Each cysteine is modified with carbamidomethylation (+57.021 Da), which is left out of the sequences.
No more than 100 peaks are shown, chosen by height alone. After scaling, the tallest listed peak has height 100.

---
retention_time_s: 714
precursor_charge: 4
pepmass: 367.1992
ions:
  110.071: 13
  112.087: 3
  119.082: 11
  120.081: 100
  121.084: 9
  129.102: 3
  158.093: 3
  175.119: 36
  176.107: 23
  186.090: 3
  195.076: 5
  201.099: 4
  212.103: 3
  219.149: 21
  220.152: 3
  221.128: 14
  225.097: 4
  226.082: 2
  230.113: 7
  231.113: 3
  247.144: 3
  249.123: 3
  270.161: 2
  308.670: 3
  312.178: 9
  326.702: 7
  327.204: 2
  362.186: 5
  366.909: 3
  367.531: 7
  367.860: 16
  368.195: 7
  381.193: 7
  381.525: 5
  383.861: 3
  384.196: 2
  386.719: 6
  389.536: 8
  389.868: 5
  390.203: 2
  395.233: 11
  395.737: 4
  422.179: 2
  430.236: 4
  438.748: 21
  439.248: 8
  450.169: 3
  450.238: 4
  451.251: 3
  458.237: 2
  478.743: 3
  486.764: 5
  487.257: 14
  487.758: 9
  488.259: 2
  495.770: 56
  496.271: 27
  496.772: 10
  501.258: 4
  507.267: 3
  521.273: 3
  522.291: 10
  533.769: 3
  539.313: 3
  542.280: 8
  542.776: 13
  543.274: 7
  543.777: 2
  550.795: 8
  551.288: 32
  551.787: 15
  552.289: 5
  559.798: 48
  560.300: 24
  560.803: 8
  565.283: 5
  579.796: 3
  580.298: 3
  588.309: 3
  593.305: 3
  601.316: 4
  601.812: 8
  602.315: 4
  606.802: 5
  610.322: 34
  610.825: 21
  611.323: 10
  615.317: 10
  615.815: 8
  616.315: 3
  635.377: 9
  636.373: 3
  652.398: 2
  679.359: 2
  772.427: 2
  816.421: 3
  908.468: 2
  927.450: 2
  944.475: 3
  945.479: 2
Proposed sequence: VFTQNSHLARHR 99%
Modified residues: none
Molecular formula: C63H100N24O17
Theoretical neutral mass: 1464.7698 Da
Bond coverage: 9 of 11
Observed mass: 1464.768 Da
Order not fixed by the main ion series: V1-F2, A9-R10
Matched peaks: 110.07 [immonium H], 112.09 [immonium R-NH3], 120.08 [immonium F], 121.08 [immonium F M+1], 158.09 [y1-NH3], 175.12 [y1], 212.10 [int TQ-H2O], 219.15 [a2], 220.15 [a2 M+1], 221.13 [int FT-CO], 225.10 [int SH], 230.11 [int TQ], 231.11 [int FT-H2O], 247.14 [b2], 249.12 [int FT], 270.16 [y4 2+], 312.18 [y2], 326.70 [y5 2+], 327.20 [y5 2+ M+1], 386.72 [y6-NH3 2+], 395.23 [y6 2+], 395.74 [y6 2+ M+1], 430.24 [y7-NH3 2+], 438.75 [y7 2+], 439.25 [y7 2+ M+1], 451.25 [y3-NH3], 458.24 [b4-H2O], 486.76 [y8-H2O 2+], 487.26 [y8-NH3 2+], 487.76 [y8-NH3 2+ M+1], 488.26 [y8-NH3 2+ M+2], 495.77 [y8 2+], 496.27 [y8 2+ M+1], 496.77 [y8 2+ M+2], 522.29 [y4-NH3], 539.31 [y4], 550.80 [y9-H2O 2+], 551.29 [y9-NH3 2+], 551.79 [y9-NH3 2+ M+1], 552.29 [y9-NH3 2+ M+2], 559.80 [y9 2+], 560.30 [y9 2+ M+1], 560.80 [y9 2+ M+2], 601.32 [y10-H2O 2+], 601.81 [y10-NH3 2+], 602.32 [y10-NH3 2+ M+1], 610.32 [y10 2+], 610.83 [y10 2+ M+1], 611.32 [y10 2+ M+2], 635.38 [y5-NH3], 652.40 [y5], 772.43 [y6-NH3]

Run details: Conditions of this sample: run type: standard. These are HCD spectra. These are synthetic peptides, not a digest.